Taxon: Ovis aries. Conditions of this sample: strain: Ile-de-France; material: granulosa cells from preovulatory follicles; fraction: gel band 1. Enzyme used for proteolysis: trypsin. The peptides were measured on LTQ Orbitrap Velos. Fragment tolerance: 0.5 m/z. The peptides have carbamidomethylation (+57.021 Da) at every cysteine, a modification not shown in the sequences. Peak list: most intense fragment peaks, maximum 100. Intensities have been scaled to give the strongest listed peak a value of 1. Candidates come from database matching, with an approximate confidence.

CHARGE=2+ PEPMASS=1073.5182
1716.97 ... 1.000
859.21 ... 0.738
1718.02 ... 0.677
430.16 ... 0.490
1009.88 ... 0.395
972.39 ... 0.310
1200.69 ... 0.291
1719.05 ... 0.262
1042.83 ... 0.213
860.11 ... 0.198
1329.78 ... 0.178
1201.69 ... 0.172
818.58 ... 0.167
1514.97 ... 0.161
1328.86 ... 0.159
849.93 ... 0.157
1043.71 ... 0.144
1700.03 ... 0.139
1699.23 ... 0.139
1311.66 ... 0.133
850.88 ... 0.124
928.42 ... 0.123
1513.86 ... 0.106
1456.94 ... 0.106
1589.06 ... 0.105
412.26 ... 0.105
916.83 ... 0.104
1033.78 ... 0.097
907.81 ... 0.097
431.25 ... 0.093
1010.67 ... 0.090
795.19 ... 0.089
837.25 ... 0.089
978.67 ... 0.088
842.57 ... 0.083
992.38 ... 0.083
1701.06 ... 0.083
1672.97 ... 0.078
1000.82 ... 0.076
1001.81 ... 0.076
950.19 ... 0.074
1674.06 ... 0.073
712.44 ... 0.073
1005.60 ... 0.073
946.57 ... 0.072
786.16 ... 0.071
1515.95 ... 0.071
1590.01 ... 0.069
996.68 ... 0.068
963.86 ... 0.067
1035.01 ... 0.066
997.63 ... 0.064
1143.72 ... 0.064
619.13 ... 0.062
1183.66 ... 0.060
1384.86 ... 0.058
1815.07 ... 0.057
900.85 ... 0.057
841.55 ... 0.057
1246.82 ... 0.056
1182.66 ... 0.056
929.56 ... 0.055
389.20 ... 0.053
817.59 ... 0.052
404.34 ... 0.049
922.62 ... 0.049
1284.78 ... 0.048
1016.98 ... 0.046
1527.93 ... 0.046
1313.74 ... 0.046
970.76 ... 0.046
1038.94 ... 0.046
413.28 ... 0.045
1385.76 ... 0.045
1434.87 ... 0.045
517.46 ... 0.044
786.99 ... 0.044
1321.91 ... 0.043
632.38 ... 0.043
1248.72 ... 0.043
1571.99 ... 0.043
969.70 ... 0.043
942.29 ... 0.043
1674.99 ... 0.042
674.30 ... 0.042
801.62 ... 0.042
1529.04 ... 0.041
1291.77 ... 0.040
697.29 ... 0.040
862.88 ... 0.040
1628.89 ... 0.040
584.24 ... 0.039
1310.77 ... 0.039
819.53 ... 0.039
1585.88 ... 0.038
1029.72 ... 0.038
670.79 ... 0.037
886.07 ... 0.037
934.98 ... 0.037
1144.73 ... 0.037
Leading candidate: not identified